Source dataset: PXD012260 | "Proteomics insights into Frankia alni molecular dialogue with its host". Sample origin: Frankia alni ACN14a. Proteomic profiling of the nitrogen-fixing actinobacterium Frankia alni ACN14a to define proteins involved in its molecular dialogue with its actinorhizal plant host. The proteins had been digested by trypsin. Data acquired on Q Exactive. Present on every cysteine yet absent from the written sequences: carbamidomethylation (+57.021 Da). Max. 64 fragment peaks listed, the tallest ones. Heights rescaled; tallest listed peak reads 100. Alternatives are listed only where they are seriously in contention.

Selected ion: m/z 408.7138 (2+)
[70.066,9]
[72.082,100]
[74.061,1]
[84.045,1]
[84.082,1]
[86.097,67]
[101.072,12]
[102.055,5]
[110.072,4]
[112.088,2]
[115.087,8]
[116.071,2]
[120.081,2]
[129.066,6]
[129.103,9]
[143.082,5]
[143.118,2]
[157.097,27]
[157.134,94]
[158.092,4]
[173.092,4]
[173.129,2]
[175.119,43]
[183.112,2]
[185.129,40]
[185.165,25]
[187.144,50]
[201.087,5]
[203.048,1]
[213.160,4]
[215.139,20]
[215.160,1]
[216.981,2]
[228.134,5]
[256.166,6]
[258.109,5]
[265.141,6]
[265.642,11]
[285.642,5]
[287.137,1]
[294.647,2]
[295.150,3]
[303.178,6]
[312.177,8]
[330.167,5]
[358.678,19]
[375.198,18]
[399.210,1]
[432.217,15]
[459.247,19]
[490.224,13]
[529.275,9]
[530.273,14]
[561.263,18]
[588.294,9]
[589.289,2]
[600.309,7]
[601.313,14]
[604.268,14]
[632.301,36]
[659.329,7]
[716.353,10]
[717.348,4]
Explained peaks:
175.119: y1 +R
375.198: y3 +AE
490.224: y4 +D
561.263: y5 +A
632.301: y6 +A
185.129: b2 +AL
256.166: b3 +A
158.092: y1-NH3
287.137: y2-NH3
157.134: a2
258.109: AAD internal
84.045: imm E-H2O
86.097: imm L/I
102.055: imm E
112.088: imm R-NH3
Match: ALAADAER (strong, 90%)
Modifications: none; Error: -0.8 ppm; Explained intensity: 41%; Bonds covered: 5 of 7; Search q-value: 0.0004; Protein match: Uncharacterized protein (FRAAL5893, Q0RDF1); Position in protein: 101-108; Measured neutral mass: 815.413 Da
Apparently also in the isolation window: VGAEFHR/2 at m/z 408.21, with b2 157.097, b3 228.134, y2 312.177, y3 459.247, y4 588.294, y5 659.329, y6 716.353